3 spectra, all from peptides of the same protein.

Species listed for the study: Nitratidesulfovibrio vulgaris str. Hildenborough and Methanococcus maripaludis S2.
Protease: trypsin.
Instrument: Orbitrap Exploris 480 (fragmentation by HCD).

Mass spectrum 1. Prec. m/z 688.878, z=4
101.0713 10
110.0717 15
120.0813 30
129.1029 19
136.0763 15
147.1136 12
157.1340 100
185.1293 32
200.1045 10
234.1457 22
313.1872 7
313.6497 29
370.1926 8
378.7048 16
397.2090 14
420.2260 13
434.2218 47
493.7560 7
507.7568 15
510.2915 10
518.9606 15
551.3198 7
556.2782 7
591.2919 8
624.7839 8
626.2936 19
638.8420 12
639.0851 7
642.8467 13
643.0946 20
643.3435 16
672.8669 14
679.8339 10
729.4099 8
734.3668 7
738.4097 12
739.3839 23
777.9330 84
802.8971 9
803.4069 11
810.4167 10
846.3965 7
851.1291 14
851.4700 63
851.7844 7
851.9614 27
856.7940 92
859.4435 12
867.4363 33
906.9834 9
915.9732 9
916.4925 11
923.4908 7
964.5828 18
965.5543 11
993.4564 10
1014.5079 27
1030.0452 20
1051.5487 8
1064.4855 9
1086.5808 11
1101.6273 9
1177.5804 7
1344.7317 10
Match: ALPQREDIQFPINEHLIVELYSK, confident, 99%
Annotated peaks: 101.0713: imm Q | 110.0717: imm H | 120.0813: imm F | 129.1029: y1-H2O | 136.0763: imm Y | 147.1136: y1 | 157.1340: a2 | 185.1293: b2 | 234.1457: y2 | 397.2090: y3 | 510.2915: y4 | 518.9606: y13^3 | 551.3198: y9^2 | 591.2919: b10-NH3^2 | 626.2936: int. PQRED | 642.8467: y21^4 | 643.0946: y21^4 iso1 | 643.3435: y21^4 iso2 | 672.8669: y11^2 | 729.4099: y12^2 | 738.4097: y6 | 777.9330: y13^2 | 810.4167: b7 | 851.4700: y14^2 | 856.7940: y21^3 | 906.9834: y15-NH3^2 | 923.4908: b8 | 964.5828: y8 | 1051.5487: b9 | 1101.6273: y9 | 1344.7317: y11
Likely also present: AQLAFEMFTYR, 2+, precursor 688.84. Ions: 200.1045: b2 | 313.1872: b3 | 993.4564: y7 | 1064.4855: y8 | 1177.5804: y9

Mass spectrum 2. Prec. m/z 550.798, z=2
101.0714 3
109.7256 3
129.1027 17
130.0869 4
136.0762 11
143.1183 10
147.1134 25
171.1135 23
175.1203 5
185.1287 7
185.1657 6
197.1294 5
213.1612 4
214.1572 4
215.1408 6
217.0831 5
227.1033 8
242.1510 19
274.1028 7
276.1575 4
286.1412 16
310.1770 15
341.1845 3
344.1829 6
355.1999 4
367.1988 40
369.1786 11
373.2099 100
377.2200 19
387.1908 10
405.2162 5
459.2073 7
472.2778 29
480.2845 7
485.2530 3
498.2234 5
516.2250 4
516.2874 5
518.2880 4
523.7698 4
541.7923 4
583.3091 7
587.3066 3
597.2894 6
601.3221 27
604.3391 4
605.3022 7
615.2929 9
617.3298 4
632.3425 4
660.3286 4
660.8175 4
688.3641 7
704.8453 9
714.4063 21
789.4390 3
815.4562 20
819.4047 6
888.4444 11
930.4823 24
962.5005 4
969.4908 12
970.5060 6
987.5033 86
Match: IGDTIEVPEK, confident, 99%
Annotated peaks: 129.1027: y1-H2O | 130.0869: y1-NH3 | 143.1183: a2 | 147.1134: y1 | 171.1135: b2 | 197.1294: int. VP | 215.1408: int. TI | 217.0831: int. DT | 227.1033: int. PE | 274.1028: int. GDT | 276.1575: y2 | 286.1412: b3 | 344.1829: int. TIE | 355.1999: y3-H2O | 369.1786: b4-H2O | 373.2099: y3 | 387.1908: b4 | 459.2073: int. DTIE | 472.2778: y4 | 485.2530: y9-H2O^2 | 541.7923: p-H2O^2 | 583.3091: y5-H2O | 601.3221: y5 | 714.4063: y6 | 815.4562: y7 | 930.4823: y8 | 969.4908: y9-H2O | 987.5033: y9

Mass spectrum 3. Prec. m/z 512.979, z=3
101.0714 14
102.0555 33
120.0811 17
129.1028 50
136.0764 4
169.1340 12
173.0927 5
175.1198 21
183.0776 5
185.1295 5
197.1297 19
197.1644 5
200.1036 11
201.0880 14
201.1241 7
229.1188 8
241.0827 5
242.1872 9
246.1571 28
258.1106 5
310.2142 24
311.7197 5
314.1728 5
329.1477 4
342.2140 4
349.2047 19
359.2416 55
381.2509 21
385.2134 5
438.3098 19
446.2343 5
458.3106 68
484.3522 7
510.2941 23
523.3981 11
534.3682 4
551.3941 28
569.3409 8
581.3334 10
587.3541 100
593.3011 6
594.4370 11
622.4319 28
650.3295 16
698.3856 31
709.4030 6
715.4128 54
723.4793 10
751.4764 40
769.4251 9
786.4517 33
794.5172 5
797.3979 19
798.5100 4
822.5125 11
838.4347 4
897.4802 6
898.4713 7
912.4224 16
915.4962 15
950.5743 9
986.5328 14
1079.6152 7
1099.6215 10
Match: KIPVLAEAQEVIAR, confident, 99%
Annotated peaks: 101.0714: imm Q | 102.0555: imm E | 169.1340: int. PV-CO | 173.0927: int. AE-CO | 175.1198: y1 | 183.0776: int. AE-H2O | 185.1295: int. LA | 197.1297: int. PV | 200.1036: int. AQ | 201.0880: int. AE | 201.1241: int. EV-CO | 229.1188: int. EV | 242.1872: b2 | 246.1571: y2 | 258.1106: int. QE | 310.2142: int. IPV | 311.7197: b6^2 | 314.1728: int. LAE | 329.1477: int. EAQ | 342.2140: y3-NH3 | 349.2047: y6-H2O^2 | 359.2416: y3 | 381.2509: int. PVLA | 385.2134: y7-NH3^2 | 438.3098: b4 | 458.3106: y4 | 510.2941: int. PVLAE | 523.3981: a5 | 534.3682: b5-NH3 | 551.3941: b5 | 569.3409: y5-H2O | 581.3334: b11-NH3^2 | 587.3541: y5 | 594.4370: a6 | 622.4319: b6 | 698.3856: y6-NH3 | 715.4128: y6 | 723.4793: a7 | 751.4764: b7 | 769.4251: y7-NH3 | 786.4517: y7 | 794.5172: a8 | 822.5125: b8 | 897.4802: y8-H2O | 898.4713: y8-NH3 | 915.4962: y8 | 950.5743: b9 | 986.5328: y9 | 1079.6152: b10 | 1099.6215: y10

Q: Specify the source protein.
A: Small ribosomal subunit protein uS4 (rpsD, Q72CF5, Nitratidesulfovibrio vulgaris).

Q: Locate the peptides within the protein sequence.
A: IGDTIEVPEK (141-150), KIPVLAEAQEVIAR (153-166), ALPQREDIQFPINEHLIVELYSK (186-208).

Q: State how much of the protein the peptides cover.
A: Of 208 residues, they cover 47 (23%).